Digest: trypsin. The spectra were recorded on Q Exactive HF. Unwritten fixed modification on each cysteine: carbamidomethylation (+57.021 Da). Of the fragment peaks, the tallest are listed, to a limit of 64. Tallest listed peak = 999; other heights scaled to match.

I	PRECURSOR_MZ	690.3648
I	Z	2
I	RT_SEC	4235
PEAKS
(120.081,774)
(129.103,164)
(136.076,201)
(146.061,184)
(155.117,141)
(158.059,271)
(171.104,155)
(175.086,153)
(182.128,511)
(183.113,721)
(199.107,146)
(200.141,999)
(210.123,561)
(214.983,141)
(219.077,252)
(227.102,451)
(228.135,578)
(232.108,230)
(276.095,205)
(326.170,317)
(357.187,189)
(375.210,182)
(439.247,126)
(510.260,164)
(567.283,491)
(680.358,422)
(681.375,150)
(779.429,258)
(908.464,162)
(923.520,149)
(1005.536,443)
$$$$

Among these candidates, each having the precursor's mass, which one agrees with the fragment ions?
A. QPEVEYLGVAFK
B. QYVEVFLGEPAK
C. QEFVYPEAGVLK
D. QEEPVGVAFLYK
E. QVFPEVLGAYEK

E (QVFPEVLGAYEK).

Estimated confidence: high, 99%
Annotated peaks:
120.081	Imm-F
129.103	y(1)-H2O
136.076	Imm-Y
199.107	int(PE-CO)
200.141	a(2)
210.123	b(2)-H2O
227.102	int(PE)
228.135	b(2)
326.170	int(PEV)
357.187	b(3)-H2O
375.210	b(3)
510.260	y(4)
567.283	y(5)
680.358	y(6)
779.429	y(7)
908.464	y(8)
1005.536	y(9)